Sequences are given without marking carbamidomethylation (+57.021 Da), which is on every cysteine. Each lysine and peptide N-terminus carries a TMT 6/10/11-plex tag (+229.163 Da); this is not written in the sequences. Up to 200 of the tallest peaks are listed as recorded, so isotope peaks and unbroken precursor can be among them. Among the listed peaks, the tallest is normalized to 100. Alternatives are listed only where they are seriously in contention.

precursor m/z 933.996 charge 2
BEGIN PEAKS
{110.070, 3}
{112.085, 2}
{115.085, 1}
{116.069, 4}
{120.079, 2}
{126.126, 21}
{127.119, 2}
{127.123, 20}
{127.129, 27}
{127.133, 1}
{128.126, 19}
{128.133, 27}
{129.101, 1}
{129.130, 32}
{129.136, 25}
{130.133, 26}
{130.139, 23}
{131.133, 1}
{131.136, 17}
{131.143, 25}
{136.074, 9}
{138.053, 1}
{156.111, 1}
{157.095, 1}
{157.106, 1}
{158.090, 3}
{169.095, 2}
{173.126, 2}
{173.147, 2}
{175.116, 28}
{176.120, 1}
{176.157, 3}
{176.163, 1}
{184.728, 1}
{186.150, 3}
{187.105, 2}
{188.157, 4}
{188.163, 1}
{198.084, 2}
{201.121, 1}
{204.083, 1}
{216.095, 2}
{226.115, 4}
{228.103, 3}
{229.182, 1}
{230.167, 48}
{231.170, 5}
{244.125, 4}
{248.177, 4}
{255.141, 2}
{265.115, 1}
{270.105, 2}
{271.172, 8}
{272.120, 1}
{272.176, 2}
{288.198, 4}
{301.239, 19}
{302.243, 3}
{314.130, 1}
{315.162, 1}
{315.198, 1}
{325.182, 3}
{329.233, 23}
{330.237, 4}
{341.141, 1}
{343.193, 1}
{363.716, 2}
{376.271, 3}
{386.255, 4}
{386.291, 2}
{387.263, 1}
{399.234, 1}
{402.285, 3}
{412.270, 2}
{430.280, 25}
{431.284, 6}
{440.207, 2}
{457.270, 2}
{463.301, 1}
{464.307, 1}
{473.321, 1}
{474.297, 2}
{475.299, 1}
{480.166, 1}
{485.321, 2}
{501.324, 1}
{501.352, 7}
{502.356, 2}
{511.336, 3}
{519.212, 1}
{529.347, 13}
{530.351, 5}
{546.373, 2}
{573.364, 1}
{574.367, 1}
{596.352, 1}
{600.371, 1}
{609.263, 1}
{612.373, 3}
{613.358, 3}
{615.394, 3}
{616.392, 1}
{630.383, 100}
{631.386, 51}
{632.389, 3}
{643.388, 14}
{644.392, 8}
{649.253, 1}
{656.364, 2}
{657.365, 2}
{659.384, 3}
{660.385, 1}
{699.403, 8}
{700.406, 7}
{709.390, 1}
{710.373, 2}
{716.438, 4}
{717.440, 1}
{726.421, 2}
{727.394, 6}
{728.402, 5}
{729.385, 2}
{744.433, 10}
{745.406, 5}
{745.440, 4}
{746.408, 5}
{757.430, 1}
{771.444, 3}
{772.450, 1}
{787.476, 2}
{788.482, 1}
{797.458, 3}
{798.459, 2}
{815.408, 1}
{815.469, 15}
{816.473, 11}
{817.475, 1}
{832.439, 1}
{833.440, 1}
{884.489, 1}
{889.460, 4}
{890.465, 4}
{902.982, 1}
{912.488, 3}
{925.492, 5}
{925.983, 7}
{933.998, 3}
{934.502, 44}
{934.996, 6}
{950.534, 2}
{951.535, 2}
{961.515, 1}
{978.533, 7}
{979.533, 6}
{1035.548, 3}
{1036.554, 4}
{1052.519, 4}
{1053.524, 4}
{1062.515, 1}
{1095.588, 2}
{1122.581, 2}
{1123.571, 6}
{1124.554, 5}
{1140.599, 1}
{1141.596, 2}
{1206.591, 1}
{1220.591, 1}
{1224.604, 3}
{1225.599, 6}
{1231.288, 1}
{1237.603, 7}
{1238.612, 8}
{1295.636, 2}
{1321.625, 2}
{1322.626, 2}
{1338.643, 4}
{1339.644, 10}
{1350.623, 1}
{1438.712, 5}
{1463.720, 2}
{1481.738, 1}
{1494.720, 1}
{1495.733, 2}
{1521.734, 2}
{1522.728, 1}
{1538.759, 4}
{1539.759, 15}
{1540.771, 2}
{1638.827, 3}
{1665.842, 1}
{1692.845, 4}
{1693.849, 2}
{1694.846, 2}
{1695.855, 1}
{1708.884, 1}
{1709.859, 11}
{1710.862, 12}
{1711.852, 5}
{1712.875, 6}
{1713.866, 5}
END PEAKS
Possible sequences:
1. VTVNTAYGSN[+0.9840]GVSVLR, probability 99%
Mods: deamidation on N10
Formula: C78[13C]4H136N21[15N]O27
Monoisotopic mass: 1866.0050 Da
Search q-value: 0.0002
Protein: Neuroplastin (Nptn, P97300)
Protein positions: 87-102
Measured neutral mass: 1865.977 Da
Residues whose order the peaks leave open: none
Peak labels:
- 175.116: y1
- 288.198: y2
- 387.263: y3
- 474.297: y4
- 573.364: y5
- 630.383: y6
- 745.406: y7
- 832.439: y8
- 889.460: y9
- 1052.519: y10
- 1224.604: y12
- 1338.643: y13
- 1538.759: y15
- 329.233: b1
- 430.280: b2
- 529.347: b3
- 643.388: b4
- 744.433: b5
- 815.469: b6
- 978.533: b7
- 1035.548: b8
- 1122.581: b9
- 1237.603: b10
- 157.106: y1-H2O
- 158.090: y1-NH3
- 271.172: y2-NH3
- 457.270: y4-NH3
- 612.373: y6-H2O
- 613.358: y6-NH3
- 815.408: y8-NH3
- 1206.591: y12-H2O
- 1321.625: y13-NH3
- 1521.734: y15-NH3
- 412.270: b2-H2O
- 511.336: b3-H2O
- 726.421: b5-H2O
- 797.458: b6-H2O
- 1220.591: b10-NH3
- 301.239: a1
- 402.285: a2
- 501.352: a3
- 615.394: a4
- 716.438: a5
- 787.476: a6
- 950.534: a7
- 933.998: precursor^2+
- 129.101: internal-GV-CO
- 157.095: internal-GV
- 169.095: internal-VS-H2O
- 173.126: internal-TV-CO
- 187.105: internal-VS
- 198.084: internal-NT-H2O
- 201.121: internal-TV
- 216.095: internal-NT
- 226.115: internal-GVS-H2O
- 244.125: internal-GVS
- 272.120: internal-N[+0.9840]GV
- 315.162: internal-TVN
- 343.193: internal-GVSV
- 112.085: Imm-R-NH3
- 136.074: Imm-Y
- 230.167: tag ion
- 126.126: reporter
- 127.119: reporter
- 127.123: reporter
- 127.129: reporter
- 127.133: reporter
- 128.126: reporter
- 128.133: reporter
- 129.130: reporter
- 129.136: reporter
- 130.133: reporter
- 130.139: reporter
- 131.133: reporter
- 131.136: reporter
- 131.143: reporter
- 176.120: y1 isotope
- 231.170: tag ion isotope
- 272.176: y2-NH3 isotope
- 302.243: a1 isotope
- 330.237: b1 isotope
- 431.284: b2 isotope
- 502.356: a3 isotope
- 530.351: b3 isotope
- 616.392: a4 isotope
- 631.386: y6 isotope
- 632.389: y6 2nd isotope
- 644.392: b4 isotope
- 717.440: a5 isotope
- 745.440: b5 isotope
- 788.482: a6 isotope
- 798.459: b6-H2O isotope
- 816.473: b6 isotope
- 817.475: b6 2nd isotope
- 833.440: y8 isotope
- 890.465: y9 isotope
- 951.535: a7 isotope
- 979.533: b7 isotope
- 1053.524: y10 isotope
- 1238.612: b10 isotope
- 1322.626: y13-NH3 isotope
- 1522.728: y15-NH3 isotope

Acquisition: This one is from Mus musculus. Conditions of this sample: run type: fraction series; material: striatum; mixed conditions: vehicle + L-dopa and sitagliptin + L-dopa; fraction: fraction 01. The sample was digested using trypsin. Peptides were fragmented with HCD and the spectra were recorded on Orbitrap Exploris 240.